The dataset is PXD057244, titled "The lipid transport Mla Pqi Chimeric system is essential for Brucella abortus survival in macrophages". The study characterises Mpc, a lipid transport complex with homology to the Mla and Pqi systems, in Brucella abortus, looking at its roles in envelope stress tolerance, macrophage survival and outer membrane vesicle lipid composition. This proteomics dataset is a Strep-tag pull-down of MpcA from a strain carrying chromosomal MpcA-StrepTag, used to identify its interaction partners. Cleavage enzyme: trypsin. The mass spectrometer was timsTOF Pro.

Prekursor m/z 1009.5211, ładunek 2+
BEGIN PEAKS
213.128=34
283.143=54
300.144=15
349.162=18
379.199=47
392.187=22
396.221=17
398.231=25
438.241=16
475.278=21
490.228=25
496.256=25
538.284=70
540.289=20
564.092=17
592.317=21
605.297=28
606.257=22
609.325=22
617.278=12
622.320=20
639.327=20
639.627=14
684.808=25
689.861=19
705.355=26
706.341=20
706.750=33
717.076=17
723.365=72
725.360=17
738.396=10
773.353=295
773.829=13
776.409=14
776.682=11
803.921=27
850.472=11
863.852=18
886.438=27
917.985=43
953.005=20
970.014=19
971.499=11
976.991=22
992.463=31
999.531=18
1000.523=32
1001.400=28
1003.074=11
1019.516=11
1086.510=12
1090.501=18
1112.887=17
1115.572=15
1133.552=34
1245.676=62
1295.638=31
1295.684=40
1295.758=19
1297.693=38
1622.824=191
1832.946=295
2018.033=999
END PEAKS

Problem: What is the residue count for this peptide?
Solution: The peptide is 18 residues long.

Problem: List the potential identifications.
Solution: NAPLPETPQALIPWDEAR
Estimated confidence: almost certain, 99%

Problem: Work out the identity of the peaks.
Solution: b3 283.143; b4-NH3 379.199; b4 396.221; y4 490.228; internal PLPET 538.284; b6-NH3 605.297; b6 622.320; y11-H2O++ 639.327; y12-H2O++ 689.861; b7-H2O 705.355; b7-NH3 706.341; b7 723.365; y6 773.353; y7 886.438; y8 999.531; precursor-H2O++ 1000.523; b10 1019.516; b11-NH3 1115.572; b12 1245.676; y11 1295.684; y14 1622.824; y16 1832.946; precursor 2018.033

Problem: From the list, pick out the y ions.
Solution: y4, y6, y7, y8, y11, y14 and y16.

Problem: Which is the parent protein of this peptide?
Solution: PepF, oligoendopeptidase F (pepF, Q57A02), residues 327 to 344.

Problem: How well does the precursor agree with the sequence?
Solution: Calc. m/z 1009.5207, error +0.4 ppm.